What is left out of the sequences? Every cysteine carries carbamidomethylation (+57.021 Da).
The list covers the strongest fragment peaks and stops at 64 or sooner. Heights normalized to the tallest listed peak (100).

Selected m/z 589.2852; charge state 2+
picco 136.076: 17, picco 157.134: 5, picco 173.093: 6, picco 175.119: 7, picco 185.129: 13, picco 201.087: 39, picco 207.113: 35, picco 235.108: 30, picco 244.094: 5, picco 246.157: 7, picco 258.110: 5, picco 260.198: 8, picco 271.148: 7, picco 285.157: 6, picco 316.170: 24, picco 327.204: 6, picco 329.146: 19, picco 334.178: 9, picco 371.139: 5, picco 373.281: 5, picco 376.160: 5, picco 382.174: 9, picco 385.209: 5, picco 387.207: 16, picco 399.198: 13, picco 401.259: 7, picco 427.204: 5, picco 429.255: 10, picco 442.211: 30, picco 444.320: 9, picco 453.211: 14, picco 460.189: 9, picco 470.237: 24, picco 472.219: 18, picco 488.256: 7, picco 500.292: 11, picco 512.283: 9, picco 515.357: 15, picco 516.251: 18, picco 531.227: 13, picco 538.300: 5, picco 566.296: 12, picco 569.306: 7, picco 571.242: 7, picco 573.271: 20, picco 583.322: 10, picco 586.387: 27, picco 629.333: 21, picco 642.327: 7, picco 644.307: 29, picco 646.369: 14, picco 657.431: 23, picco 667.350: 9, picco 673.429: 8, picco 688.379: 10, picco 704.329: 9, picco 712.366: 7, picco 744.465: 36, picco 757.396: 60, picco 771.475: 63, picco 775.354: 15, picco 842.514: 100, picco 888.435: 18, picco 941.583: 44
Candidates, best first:
- IAMIAEQMAEA (99%)
Modifications: none
Matched intensity: 25%
Bond coverage: 7 of 10
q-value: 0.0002
Organism: Toxoplasma gondii
Observed mass: 1176.556 Da
Peak identities: 185.129 (b2) | 316.170 (b3) | 429.255 (b4) | 500.292 (b5) | 629.333 (b6) | 757.396 (b7) | 888.435 (b8) | 201.087 (y2-H2O) | 531.227 (y5-H2O) | 157.134 (a2) | 401.259 (a4) | 329.146 (int AEQ) | 387.207 (int AMIA) | 460.189 (int AEQM)

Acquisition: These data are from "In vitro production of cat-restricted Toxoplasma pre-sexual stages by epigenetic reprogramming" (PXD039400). Species listed for the study: Homo sapiens and Toxoplasma gondii RH. Experimental condition: strain: RH AP2XII-1 mAID / AP2XI-2 mAID; material: infected human foreskin fibroblast cells; genotype: AP2XII-1 and AP2XI-2 conditional double knockdown (auxin-inducible degron); treatment: indole-3-acetic acid (AP2 depletion); time: 48 h; medium: DMEM with 10% fetal bovine serum. Proteins were digested with trypsin. The instrument was Q Exactive HF.